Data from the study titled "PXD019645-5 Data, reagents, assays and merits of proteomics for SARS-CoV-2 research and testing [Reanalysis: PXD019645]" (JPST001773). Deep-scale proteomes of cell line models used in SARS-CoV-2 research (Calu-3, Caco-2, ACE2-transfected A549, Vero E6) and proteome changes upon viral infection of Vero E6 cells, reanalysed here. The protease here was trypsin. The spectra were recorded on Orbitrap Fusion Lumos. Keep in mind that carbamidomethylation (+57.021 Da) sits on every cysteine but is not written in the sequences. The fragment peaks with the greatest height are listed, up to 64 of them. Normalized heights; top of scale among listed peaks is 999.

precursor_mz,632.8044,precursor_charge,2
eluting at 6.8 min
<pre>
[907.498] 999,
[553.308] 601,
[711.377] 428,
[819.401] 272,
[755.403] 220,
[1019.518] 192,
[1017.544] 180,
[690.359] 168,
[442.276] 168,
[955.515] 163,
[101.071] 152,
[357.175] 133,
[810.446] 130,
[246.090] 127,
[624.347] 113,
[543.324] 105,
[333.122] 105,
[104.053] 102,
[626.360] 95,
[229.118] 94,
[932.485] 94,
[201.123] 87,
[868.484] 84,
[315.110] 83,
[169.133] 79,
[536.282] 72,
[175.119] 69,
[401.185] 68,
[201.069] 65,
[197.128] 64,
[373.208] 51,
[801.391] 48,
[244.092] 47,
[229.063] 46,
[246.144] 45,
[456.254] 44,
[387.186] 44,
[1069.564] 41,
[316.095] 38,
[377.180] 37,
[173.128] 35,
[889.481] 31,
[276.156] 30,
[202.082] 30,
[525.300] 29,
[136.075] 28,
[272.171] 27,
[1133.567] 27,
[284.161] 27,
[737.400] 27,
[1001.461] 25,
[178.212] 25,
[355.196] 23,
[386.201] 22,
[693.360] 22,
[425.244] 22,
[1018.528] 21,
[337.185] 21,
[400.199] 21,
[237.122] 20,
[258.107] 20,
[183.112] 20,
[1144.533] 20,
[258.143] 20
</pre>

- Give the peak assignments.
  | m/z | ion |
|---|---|
| 104.053 | imm M |
| 175.119 | y1 |
| 229.063 | b2-NH3 |
| 246.090 | b2 |
| 315.110 | b3-H2O |
| 316.095 | b3-NH3 |
| 333.122 | b3 |
| 442.276 | y4 |
| 543.324 | y5 |
| 626.360 | y6-CH4SO |
| 690.359 | y6 |
| 755.403 | y7-CH4SO |
| 801.391 | y7-H2O |
| 819.401 | y7 |
| 868.484 | y8-CH4SO |
| 932.485 | y8 |
| 955.515 | y9-CH4SO |
| 1019.518 | y9 |
| 1069.564 | y10-CH4SO |
| 1133.567 | y10 |

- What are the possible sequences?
  #1 MNSLEM(ox)TPAVR, probability 0.99
Looks chimeric with: LDQPVSAPPSPR/2 at m/z 632.34, with b2 229.118, y2 272.171, b3 357.175, y4 456.254, y5 553.308, y6 624.347, y7 711.377, y8 810.446, y9 907.498